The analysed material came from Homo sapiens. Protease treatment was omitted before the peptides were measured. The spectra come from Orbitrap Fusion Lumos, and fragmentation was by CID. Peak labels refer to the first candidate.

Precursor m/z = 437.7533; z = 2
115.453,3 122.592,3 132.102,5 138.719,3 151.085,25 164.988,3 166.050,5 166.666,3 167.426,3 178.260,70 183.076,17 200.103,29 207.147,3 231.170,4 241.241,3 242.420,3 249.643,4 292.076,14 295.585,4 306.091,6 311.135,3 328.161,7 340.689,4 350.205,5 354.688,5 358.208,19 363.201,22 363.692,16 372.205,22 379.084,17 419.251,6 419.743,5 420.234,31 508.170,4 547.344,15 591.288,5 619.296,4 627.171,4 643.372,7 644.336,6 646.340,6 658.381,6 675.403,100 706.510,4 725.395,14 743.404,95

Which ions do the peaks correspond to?
132.102: y1+, 231.170: y2+, 419.251: y4+, 547.344: y5+, 675.403: y6+, 200.103: b2+, 328.161: b3+, 644.336: b6+, 743.404: b7+, 372.205: b7++, 658.381: y6-NH3+, 183.076: b2-NH3+, 311.135: b3-NH3+, 725.395: b7-H2O+, 363.201: b7-H2O++, 363.692: b7-NH3++, 358.208: int(QKT)

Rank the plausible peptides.
AQQKTSVI (0.99)